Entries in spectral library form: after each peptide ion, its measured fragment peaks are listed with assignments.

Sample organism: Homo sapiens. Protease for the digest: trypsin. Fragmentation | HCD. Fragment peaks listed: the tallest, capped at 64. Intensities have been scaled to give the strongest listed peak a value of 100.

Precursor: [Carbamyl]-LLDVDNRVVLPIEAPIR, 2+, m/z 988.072
979.56 ... 100 = parent-NH3++; 966.57 ... 87; 688.92 ... 75 = y12++; 456.29 ... 40 = y4; 795.97 ... 40 = y14++;
795.47 ... 22 = y7; 175.12 ... 20 = y1; 368.23 ... 18 = y3-NH3; 1106.69 ... 14 = y10; 129.10 ... 12 = a1;
1007.63 ... 11 = y9; 908.55 ... 11 = y8; 1381.64 ... 9; 1476.84 ... 8; 385.26 ... 8 = y3;
1502.82 ... 8 = b13-NH3; 1474.84 ... 7 = y13-NH3; 385.21 ... 7 = b3; 183.15 ... 7 = internal LP-CO; 1519.85 ... 6 = b13;
1180.66 ... 6 = b10; 211.14 ... 6 = internal LP; 1067.57 ... 5 = b9
Confidence: 99%